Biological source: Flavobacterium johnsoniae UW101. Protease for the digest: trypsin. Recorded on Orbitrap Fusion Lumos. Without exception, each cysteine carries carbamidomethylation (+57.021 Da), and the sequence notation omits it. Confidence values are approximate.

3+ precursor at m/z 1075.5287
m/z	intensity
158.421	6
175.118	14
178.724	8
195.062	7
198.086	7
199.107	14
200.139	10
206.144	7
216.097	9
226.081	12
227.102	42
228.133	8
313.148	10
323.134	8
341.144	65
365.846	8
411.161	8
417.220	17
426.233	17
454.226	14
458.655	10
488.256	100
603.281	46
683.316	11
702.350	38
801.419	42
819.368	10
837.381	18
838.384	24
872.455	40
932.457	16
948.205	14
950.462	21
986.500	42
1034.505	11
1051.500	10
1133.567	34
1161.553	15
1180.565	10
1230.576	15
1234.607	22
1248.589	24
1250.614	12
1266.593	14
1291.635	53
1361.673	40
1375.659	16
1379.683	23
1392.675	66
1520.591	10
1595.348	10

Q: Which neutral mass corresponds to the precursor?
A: Result 3223.564 Da; calc: (m/z − 1.00728) × 3.

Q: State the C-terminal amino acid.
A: Arginine [R].

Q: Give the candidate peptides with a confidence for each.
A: ENNQTIHLTQSLPENITGTFNAVVDANQR
Match probability: 99%

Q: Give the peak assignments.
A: 175.12 -> y1, 199.11 -> int. PE-CO, 200.14 -> int. NI-CO, 216.10 -> a2, 226.08 -> b2-H2O, 227.10 -> int. PE, 228.13 -> int. NI, 323.13 -> int. PEN-H2O, 341.14 -> int. PEN, 417.22 -> y3, 426.23 -> int. QSLP, 454.23 -> int. LPEN, 488.26 -> y4, 603.28 -> y5, 702.35 -> y6, 801.42 -> y7, 819.37 -> b7-H2O, 837.38 -> b7, 872.46 -> y8, 932.46 -> b8-H2O, 950.46 -> b8, 986.50 -> y9, 1133.57 -> y10, 1161.55 -> b10-H2O, 1234.61 -> y11, 1248.59 -> b11-H2O, 1266.59 -> b11, 1291.64 -> y12, 1361.67 -> b12-H2O, 1375.66 -> y13-NH3, 1379.68 -> b12, 1392.68 -> y13